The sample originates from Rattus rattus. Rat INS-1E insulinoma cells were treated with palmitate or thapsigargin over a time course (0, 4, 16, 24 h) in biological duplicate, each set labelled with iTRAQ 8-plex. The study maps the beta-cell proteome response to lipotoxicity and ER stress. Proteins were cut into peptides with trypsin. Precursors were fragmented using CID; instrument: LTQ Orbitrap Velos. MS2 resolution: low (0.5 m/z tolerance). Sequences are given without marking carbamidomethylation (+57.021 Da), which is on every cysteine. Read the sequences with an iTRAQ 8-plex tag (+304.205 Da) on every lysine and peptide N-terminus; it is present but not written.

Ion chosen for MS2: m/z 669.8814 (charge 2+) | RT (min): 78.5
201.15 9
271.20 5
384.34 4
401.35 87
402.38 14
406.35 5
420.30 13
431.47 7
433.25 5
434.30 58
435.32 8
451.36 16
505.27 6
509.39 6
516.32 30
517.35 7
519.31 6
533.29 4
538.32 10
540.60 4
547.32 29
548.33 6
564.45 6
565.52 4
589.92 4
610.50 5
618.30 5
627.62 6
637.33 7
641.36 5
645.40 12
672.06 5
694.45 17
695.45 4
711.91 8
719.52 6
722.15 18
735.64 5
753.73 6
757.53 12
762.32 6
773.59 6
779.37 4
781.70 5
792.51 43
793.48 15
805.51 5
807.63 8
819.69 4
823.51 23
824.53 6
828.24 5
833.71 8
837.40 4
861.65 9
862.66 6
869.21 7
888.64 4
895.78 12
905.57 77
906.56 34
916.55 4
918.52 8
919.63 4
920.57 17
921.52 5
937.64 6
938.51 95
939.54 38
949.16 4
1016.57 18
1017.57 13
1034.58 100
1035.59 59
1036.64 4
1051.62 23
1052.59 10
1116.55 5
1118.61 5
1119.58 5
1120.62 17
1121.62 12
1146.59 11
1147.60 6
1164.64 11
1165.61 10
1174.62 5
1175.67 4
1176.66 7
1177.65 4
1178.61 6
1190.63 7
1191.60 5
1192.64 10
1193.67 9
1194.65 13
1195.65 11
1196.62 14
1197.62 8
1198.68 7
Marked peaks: b5 at 938.51, y3 at 401.35, y7 at 905.57, b1 at 434.30, y6 at 792.51, b5 isotope at 939.54, y7 isotope at 906.56, y4 at 516.32, b2 at 547.32, b6 at 1051.62, b4 at 823.51, b5-H2O at 920.57, b3 at 694.45, y6 isotope at 793.48, y3 isotope at 402.38, y5 at 645.40, b7 at 1164.64, b7-H2O at 1146.59, b6 isotope at 1052.59, b1 isotope at 435.32, y4 isotope at 517.35, b4 isotope at 824.53, b2 isotope at 548.33, b7-H2O isotope at 1147.60, a2 at 519.31, b5-H2O isotope at 921.52, y2-NH3 at 271.20, a1 at 406.35, b4-H2O at 805.51, b3 isotope at 695.45, y3-NH3 at 384.34
Possible peptides:
  ELFEDLLR | 0.99
PTMs: only the fixed ones
Elemental formula: C54[13C]7H99N14[15N]O18
Error: -1.1 ppm
Cleavages seen: 7 of 7
Measured neutral mass: 1337.748 Da